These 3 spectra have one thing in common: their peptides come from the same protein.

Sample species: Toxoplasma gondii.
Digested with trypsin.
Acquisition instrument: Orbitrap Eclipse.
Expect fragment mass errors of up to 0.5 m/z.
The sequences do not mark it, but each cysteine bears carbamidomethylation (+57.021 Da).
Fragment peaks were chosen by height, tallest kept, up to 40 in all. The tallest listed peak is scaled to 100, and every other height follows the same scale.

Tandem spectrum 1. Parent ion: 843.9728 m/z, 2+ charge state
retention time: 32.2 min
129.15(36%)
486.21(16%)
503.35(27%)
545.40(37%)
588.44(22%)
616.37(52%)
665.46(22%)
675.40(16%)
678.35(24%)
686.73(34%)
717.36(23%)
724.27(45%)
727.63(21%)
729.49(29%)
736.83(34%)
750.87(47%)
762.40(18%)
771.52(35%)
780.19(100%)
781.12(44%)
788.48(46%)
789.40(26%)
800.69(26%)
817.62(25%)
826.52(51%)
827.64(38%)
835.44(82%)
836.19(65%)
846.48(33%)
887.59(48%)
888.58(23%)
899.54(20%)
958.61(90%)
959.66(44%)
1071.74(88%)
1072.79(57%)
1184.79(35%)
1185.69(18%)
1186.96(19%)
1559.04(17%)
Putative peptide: KSTGEILAVNEIREK
P(correct): 99%
Fragment annotation: 780.19 [y14++], 958.61 [y8], 1071.74 [y9], 835.44 [parent-H2O++], 1072.79 [y9 13C], 616.37 [b6], 887.59 [y7], 788.48 [y6], 959.66 [y8 13C], 545.40 [y4], 129.15 [y1-H2O], 1184.79 [y10], 736.83 [y13++], 729.49 [b7], 503.35 [b5], 800.69 [b8], 789.40 [y6 13C], 888.58 [y7 13C], 588.44 [a6], 727.63 [y13-H2O++], 899.54 [b9], 1185.69 [y10 13C], 1559.04 [y14], 486.21 [b5-NH3]

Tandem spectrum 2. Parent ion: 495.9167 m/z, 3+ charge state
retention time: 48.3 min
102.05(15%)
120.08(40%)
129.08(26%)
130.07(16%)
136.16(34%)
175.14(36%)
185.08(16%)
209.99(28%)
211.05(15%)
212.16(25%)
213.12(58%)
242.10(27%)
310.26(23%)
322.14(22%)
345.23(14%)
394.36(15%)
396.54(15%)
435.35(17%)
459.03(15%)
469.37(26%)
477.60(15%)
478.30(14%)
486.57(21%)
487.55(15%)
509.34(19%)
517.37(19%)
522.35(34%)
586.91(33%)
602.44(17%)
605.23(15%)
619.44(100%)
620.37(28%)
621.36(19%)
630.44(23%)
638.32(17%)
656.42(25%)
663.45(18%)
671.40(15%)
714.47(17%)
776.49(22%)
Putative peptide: QPTEAEPNPSLFR
P(correct): 99%
Fragment annotation: 619.44 [y5], 120.08 [imm(F)], 175.14 [y1], 522.35 [y4], 620.37 [y5 13C], 656.42 [b6 or b12++], 310.26 [y5++ or b3-NH3], 322.14 [y2], 517.37 [b10-H2O++], 509.34 [b5-H2O], 638.32 [b6-H2O], 435.35 [y3]

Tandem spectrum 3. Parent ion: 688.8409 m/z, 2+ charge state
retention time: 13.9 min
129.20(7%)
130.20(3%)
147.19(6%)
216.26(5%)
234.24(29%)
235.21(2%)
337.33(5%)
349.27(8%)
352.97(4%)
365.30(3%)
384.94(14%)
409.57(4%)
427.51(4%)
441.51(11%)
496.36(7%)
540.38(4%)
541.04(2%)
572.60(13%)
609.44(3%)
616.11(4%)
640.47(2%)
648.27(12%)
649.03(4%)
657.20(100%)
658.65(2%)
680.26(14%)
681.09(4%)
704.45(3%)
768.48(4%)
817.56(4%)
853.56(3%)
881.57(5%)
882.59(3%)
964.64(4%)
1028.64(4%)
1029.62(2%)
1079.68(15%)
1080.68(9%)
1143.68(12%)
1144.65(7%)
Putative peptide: RAHM(+15.99)QQLFDSK
P(correct): 99%
Fragment annotation: 234.24 [y2], 384.94 [b6++], 680.26 [parent-H2O++], 572.60 [b9++], 1143.68 [b9], 441.51 [b7++], 349.27 [y3], 496.36 [y4], 1144.65 [b9 13C], 147.19 [y1], 881.57 [b7], 337.33 [a3], 216.26 [y2-H2O], 1028.64 [b8], 768.48 [b6], 365.30 [b3], 609.44 [y5], 853.56 [a7], 882.59 [b7 13C], 640.47 [b5], 1029.62 [b8 13C]

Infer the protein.
60S ribosomal protein L18a (RPL18A, A0A125YSP5).

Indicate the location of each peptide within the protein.
QPTEAEPNPSLFR (21-33), KSTGEILAVNEIREK (60-74), RAHMQQLFDSK (143-153).

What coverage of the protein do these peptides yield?
Sequence coverage is 21% (39 of 183 residues).